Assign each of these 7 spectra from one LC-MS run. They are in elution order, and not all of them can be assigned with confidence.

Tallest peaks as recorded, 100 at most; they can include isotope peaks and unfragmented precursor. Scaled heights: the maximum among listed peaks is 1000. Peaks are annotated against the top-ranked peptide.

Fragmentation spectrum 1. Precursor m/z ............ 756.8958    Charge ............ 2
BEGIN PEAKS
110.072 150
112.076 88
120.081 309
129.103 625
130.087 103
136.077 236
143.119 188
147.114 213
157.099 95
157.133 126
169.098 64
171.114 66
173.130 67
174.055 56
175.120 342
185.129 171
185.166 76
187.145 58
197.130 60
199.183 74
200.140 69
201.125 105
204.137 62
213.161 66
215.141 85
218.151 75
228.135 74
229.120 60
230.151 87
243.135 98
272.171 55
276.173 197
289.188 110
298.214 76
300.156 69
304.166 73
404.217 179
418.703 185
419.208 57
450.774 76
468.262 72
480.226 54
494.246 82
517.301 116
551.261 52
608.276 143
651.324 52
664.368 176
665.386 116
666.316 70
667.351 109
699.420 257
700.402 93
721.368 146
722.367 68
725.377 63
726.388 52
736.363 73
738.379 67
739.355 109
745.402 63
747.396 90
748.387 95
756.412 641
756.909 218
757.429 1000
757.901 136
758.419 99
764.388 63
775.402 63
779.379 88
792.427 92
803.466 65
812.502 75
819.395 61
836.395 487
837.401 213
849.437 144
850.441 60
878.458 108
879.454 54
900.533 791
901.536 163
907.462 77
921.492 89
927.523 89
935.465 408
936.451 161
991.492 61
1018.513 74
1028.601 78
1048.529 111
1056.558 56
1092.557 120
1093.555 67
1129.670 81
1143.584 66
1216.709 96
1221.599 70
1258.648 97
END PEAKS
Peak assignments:
* 129.10 = a(1)
* 120.08 = F immonium
* 147.11 = y(1)
* 276.17 = a(2)
* 849.44 = y(8)
* 130.09 = y(1)-NH3
* 748.39 = prec-NH3(2+)
* 736.36 = y(7)
* 304.17 = b(2)
* 204.14 = y(2)
* 850.44 = y(8)+i
Assignment: K[+27.9949]FFNVLTTNTDGK
ID confidence: 0.45
Other candidates: other (0.55)

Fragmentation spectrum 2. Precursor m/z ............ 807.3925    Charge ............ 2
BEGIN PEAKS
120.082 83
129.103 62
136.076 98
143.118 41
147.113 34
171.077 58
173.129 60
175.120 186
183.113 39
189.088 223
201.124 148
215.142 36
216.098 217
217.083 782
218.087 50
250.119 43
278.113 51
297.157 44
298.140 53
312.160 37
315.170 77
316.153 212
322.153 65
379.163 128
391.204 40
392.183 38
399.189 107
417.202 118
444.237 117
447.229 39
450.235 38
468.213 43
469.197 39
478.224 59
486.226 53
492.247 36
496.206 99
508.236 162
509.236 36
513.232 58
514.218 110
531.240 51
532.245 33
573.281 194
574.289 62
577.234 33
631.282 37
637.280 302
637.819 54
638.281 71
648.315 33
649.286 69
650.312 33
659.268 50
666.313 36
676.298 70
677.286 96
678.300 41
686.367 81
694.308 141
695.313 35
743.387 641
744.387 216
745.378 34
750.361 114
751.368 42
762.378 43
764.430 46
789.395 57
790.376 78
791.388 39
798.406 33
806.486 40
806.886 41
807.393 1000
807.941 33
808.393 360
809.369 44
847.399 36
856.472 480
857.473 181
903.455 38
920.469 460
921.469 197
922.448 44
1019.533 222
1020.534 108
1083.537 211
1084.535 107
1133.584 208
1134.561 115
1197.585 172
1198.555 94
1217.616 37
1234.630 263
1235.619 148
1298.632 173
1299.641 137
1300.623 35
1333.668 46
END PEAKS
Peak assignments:
* 807.39 = prec(2+)
* 217.08 = b(2)
* 743.39 = y(6)-CH4SO
* 856.47 = y(7)-CH4SO
* 920.47 = y(7)
* 637.28 = y(4)
* 1234.63 = y(10)-CH4SO
* 189.09 = a(2)
* 1019.53 = y(8)-CH4SO
* 216.10 = int TN
* 744.39 = y(6)-CH4SO+i
* 316.15 = b(3)
* 1083.54 = y(8)
* 1133.58 = y(9)-CH4SO
* 921.47 = y(7)+i
* 573.28 = y(4)-CH4SO
* 175.12 = y(1)
* 857.47 = y(7)-CH4SO+i
* 1298.63 = y(10)
* 1197.59 = y(9)
* 508.24 = y(3)
* 201.12 = int VT
* 694.31 = b(6)
* 1299.64 = y(10)+i
* 379.16 = int TNY
* 417.20 = b(4)
* 444.24 = y(3)-CH4SO
* 750.36 = y(5)
* 514.22 = b(5)-NH3
* 1020.53 = y(8)-CH4SO+i
* 1084.54 = y(8)+i
* 399.19 = b(4)-H2O
* 136.08 = Y immonium
* 677.29 = b(6)-NH3
* 686.37 = y(5)-CH4SO
* 790.38 = b(7)-NH3
* 315.17 = int VTN
* 638.28 = y(4)+i
* 676.30 = b(6)-H2O
* 322.15 = y(2)
* 574.29 = y(4)-CH4SO+i
* 173.13 = int VT-CO
* 513.23 = b(5)-H2O
* 789.40 = b(7)-H2O
* 298.14 = b(3)-H2O
* 531.24 = b(5)
* 278.11 = int NY
* 218.09 = b(2)+i
* 297.16 = int VTN-H2O
* 250.12 = int NY-CO
* 751.37 = y(5)+i
* 183.11 = int VT-H2O
* 903.46 = y(7)-NH3
* 492.25 = int TNYL
* 847.40 = b(8)-NH3
* 509.24 = y(3)+i
* 666.31 = a(6)
* 695.31 = b(6)+i
* 532.25 = b(5)+i
Assignment: SQ[+0.9840]VTNYLGIEWM[+15.9949]R
ID confidence: 0.98

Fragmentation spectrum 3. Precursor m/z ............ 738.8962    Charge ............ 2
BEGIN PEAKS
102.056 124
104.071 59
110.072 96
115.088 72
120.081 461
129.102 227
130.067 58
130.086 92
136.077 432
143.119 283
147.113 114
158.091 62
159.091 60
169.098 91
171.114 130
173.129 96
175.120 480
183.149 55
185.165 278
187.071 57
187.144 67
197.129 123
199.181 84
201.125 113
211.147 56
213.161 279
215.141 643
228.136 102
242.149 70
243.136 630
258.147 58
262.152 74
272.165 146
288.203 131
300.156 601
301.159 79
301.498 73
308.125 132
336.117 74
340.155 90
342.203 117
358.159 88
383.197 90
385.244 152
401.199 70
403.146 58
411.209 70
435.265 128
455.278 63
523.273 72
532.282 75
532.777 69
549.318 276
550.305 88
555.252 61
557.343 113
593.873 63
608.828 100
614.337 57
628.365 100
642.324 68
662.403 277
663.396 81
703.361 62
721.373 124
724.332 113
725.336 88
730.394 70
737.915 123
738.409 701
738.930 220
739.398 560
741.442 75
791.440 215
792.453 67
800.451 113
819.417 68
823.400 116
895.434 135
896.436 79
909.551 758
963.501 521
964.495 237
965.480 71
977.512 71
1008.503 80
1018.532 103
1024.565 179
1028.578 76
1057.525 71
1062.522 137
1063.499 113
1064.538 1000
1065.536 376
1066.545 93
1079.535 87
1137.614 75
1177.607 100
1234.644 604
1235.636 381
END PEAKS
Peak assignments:
* 1064.54 = y(8)
* 215.14 = a(2)
* 243.14 = b(2)
* 1234.64 = y(10)
* 300.16 = b(3)
* 963.50 = y(7)
* 175.12 = y(1)
* 120.08 = F immonium
* 1065.54 = y(8)+i
* 143.12 = int GL-CO
* 662.40 = y(5)
* 549.32 = y(4)
* 791.44 = y(6)
* 272.17 = a(3)
* 288.20 = y(2)
* 171.11 = int GL
* 435.27 = y(3)
* 102.06 = E immonium
* 228.14 = int IN
* 1177.61 = y(9)
* 608.83 = y(10)-H2O(2+)
* 1066.55 = y(8)+2i
* 301.16 = b(3)+i
* 532.28 = y(4)-NH3
* 532.78 = y(8)(2+)
* 158.09 = y(1)-NH3
* 403.15 = int TD[+57.0215]E
* 187.07 = int EG
Assignment: LEGLTD[+57.0215]EINFLR
ID confidence: 0.75
Other candidates: other (0.25)

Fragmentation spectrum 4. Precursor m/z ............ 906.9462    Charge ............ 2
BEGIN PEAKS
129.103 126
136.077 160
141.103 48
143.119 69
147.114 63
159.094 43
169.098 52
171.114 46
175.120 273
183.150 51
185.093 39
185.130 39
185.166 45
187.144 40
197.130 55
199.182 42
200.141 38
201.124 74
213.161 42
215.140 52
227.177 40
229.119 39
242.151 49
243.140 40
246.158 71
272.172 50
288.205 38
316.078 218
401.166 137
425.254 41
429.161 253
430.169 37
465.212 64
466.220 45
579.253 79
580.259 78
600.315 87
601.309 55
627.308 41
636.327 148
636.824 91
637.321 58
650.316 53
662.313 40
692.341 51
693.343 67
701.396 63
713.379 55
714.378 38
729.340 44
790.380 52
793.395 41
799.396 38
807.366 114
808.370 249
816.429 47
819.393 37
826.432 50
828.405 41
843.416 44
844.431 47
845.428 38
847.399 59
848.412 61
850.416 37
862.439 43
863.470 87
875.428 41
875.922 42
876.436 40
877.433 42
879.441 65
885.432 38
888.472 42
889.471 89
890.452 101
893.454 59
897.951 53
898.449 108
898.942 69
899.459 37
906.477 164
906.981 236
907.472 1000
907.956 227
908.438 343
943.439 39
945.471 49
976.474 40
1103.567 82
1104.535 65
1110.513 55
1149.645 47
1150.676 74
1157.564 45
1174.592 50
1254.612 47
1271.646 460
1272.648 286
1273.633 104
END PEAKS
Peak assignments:
* 1271.65 = y(11)
* 1272.65 = y(11)+i
* 175.12 = y(1)
* 429.16 = b(4)
* 316.08 = b(3)
* 136.08 = Y immonium
* 636.33 = y(11)(2+)
* 401.17 = a(4)
* 898.45 = prec-NH3(2+)
* 636.82 = y(11)(2+)+i
* 1103.57 = y(9)
* 701.40 = y(5)
* 637.32 = y(11)(2+)+2i
* 897.95 = prec-H2O(2+)
* 692.34 = b(7)-H2O
* 1174.59 = y(10)
* 945.47 = y(7)
* 816.43 = y(6)
* 1254.61 = y(11)-NH3
* 1157.56 = y(10)-NH3
* 627.31 = y(11)-H2O(2+)
* 425.25 = y(3)
* 799.40 = y(6)-NH3
* 288.21 = y(2)
* 850.42 = b(9)-H2O
* 430.17 = b(4)+i
Assignment: [+27.9949]-GDDLLPAGTEDYIHIR
ID confidence: 0.90

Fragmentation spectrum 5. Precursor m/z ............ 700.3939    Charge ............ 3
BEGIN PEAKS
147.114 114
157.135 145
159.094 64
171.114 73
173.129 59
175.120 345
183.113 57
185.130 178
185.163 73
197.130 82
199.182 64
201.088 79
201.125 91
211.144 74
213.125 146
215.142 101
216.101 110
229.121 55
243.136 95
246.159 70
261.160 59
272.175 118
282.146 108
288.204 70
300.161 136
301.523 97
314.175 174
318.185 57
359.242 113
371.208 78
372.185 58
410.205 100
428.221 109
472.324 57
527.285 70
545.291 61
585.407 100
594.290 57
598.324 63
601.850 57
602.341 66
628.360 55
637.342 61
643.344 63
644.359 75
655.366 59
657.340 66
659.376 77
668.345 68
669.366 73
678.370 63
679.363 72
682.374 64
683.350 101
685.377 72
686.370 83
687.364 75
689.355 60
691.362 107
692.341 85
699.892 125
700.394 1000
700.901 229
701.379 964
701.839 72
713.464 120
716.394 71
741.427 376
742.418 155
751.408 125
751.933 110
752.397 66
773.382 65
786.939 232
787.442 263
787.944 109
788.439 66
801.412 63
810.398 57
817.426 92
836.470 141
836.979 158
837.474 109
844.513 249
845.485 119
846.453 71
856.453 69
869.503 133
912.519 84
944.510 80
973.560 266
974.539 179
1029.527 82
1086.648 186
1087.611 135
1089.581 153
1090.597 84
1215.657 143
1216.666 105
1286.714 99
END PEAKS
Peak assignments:
* 700.39 = prec(3+)
* 741.43 = y(7)
* 175.12 = y(1)
* 787.44 = y(15)(2+)+i
* 786.94 = y(15)(2+)
* 185.13 = a(2)
* 314.18 = y(6)-NH3(2+)
* 836.98 = y(16)(2+)+i
* 742.42 = y(14)-H2O(2+)
* 213.13 = b(2)
* 836.47 = y(16)(2+)
* 300.16 = b(3)
* 359.24 = y(3)
* 428.22 = b(4)
* 837.47 = y(16)(2+)+2i
* 787.94 = y(15)(2+)+2i
* 282.15 = b(3)-H2O
* 410.21 = b(4)-H2O
* 659.38 = y(12)(2+)
* 669.37 = b(7)
* 288.20 = y(2)
* 527.29 = b(5)
* 788.44 = y(15)(2+)+3i
* 598.32 = b(6)
* 601.85 = y(11)(2+)
Assignment: [+27.9949]-IASQVAALDLGYKPGVEAIR
ID confidence: 0.85
Other candidates: other (0.15)

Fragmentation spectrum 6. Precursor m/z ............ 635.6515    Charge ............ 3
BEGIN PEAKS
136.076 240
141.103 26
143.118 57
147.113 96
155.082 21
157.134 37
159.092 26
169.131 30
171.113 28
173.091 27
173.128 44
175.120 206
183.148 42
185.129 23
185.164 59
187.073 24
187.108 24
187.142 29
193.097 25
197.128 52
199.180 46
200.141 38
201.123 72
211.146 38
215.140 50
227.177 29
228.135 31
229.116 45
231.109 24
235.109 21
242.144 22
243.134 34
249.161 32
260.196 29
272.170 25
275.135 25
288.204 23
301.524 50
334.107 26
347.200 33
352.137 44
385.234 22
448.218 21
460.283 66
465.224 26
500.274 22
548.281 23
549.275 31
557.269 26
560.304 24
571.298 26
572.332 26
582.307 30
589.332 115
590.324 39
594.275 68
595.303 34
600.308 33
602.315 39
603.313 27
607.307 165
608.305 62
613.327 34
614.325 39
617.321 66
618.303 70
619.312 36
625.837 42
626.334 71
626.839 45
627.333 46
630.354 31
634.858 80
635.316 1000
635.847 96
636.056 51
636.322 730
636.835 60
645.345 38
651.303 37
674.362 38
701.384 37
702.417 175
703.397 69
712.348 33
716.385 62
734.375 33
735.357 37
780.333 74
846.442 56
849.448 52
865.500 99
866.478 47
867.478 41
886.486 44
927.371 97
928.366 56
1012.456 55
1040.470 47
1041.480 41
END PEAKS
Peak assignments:
* 136.08 = Y immonium
* 175.12 = y(1)
* 702.42 = y(6)
* 589.33 = y(5)
* 927.37 = b(7)
* 780.33 = b(6)
* 594.28 = b(4)
* 460.28 = y(4)
* 928.37 = b(7)+i
* 1012.46 = a(8)
* 1040.47 = b(8)
* 352.14 = b(2)
* 1041.48 = b(8)+i
* 651.30 = b(5)
* 712.35 = y(12)-NH3(2+)
* 347.20 = y(3)
* 465.22 = b(3)
* 159.09 = W immonium
* 334.11 = int GEM[+15.9949]
Assignment: [+27.9949]-HWLEGEM[+15.9949]LYLELTAR
ID confidence: 0.80
Other candidates: other (0.20)

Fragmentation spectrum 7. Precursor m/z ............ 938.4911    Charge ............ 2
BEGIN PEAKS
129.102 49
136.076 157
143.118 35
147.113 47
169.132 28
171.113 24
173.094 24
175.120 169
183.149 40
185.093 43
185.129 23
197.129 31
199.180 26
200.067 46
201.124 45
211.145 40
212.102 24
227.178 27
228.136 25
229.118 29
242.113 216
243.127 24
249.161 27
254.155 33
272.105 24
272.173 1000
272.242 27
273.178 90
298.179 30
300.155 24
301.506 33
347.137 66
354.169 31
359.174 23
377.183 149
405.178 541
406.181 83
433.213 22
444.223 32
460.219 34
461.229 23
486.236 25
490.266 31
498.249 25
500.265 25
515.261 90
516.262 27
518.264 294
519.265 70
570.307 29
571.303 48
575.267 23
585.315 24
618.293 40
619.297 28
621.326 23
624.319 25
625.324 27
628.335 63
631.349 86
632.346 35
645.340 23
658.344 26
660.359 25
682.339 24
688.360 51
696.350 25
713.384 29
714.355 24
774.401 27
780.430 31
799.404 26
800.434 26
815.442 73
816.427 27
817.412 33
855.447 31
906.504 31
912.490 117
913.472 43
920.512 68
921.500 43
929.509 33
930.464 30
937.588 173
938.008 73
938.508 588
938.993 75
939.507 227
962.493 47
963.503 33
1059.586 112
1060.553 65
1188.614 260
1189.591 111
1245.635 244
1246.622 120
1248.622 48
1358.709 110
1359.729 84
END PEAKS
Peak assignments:
* 272.17 = y(2)
* 405.18 = b(4)
* 518.26 = b(5)
* 1188.61 = y(11)
* 1245.64 = y(12)
* 242.11 = b(3)
* 175.12 = y(1)
* 136.08 = Y immonium
* 377.18 = a(4)
* 912.49 = y(9)
* 1358.71 = y(13)
* 273.18 = y(2)+i
* 515.26 = y(5)
* 631.35 = b(6)
* 406.18 = b(4)+i
* 519.27 = b(5)+i
* 628.34 = y(6)
* 688.36 = b(7)
* 1248.62 = b(12)
* 185.09 = b(2)
* 143.12 = int LG-CO
* 817.41 = b(8)
* 444.22 = y(4)
* 490.27 = a(5)
* 516.26 = y(5)+i
* 227.18 = int IL
* 799.40 = b(8)-H2O
* 199.18 = int IL-CO
* 228.14 = int NL
* 171.11 = int LG
* 300.16 = int LGE
* 185.13 = int IA
Assignment: [+27.9949]-VGGYILGEFGNLIAGDPR
ID confidence: 0.90

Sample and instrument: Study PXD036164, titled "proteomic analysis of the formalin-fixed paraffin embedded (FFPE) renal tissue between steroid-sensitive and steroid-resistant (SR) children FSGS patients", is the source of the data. Taxon: Homo sapiens. Sample conditions: material: kidney biopsy, formalin-fixed paraffin-embedded; clinical group: focal segmental glomerulosclerosis (children). Proteins were digested with trypsin. Peptides were fragmented with HCD and the spectra were recorded on Q Exactive HF.